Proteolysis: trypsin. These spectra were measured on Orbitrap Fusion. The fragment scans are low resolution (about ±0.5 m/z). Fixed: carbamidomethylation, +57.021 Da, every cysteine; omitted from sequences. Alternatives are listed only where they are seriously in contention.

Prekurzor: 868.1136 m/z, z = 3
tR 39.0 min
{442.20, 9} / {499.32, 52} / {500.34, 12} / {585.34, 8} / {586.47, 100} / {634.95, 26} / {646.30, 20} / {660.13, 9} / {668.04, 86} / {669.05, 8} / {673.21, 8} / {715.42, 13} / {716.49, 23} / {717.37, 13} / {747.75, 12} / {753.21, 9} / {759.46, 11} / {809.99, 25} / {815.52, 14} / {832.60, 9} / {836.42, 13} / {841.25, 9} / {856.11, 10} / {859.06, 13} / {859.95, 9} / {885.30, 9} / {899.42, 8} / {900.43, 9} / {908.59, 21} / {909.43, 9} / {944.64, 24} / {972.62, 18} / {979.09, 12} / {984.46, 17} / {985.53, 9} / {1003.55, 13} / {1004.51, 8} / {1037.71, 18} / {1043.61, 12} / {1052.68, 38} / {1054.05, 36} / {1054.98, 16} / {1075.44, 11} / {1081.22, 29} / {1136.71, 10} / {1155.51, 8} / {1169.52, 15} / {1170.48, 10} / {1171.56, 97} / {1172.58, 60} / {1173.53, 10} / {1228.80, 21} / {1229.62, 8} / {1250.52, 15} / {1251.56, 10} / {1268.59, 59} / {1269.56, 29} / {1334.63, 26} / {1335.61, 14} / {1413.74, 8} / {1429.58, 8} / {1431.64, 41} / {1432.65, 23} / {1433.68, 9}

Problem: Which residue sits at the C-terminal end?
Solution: Lysine, i.e. K.

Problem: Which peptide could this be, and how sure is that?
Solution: AADALSWGLVNAVYPADELM(+15.99)PAALK (high, 99%)

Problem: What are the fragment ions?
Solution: 442.20 b5 | 499.32 y5 | 500.34 y5 isotope | 585.34 b12++ | 586.47 y11++ | 634.95 b13++ | 646.30 y6 | 668.04 y12++ | 715.42 b7 | 716.49 b14++ | 759.46 y7 | 809.99 y15++ | 885.30 b9 | 944.64 y18++ | 979.09 b19++ | 984.46 b10 | 985.53 b10 isotope | 1003.55 y9 | 1004.51 y9 isotope | 1037.71 y19++ | 1043.61 b20-H2O++ | 1052.68 b20++ | 1081.22 y20++ | 1136.71 b22++ | 1169.52 b12 | 1170.48 b12 isotope | 1171.56 y11 | 1172.58 y11 isotope | 1228.80 b24++ | 1268.59 b13 | 1269.56 b13 isotope | 1334.63 y12 | 1335.61 y12 isotope | 1431.64 b14 | 1432.65 b14 isotope

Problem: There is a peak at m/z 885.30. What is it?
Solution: m/z 885.30 is due to b9, that is, the first 9 residues (AADALSWGL), charge 1+.

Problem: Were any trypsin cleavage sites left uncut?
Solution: No missed cleavages.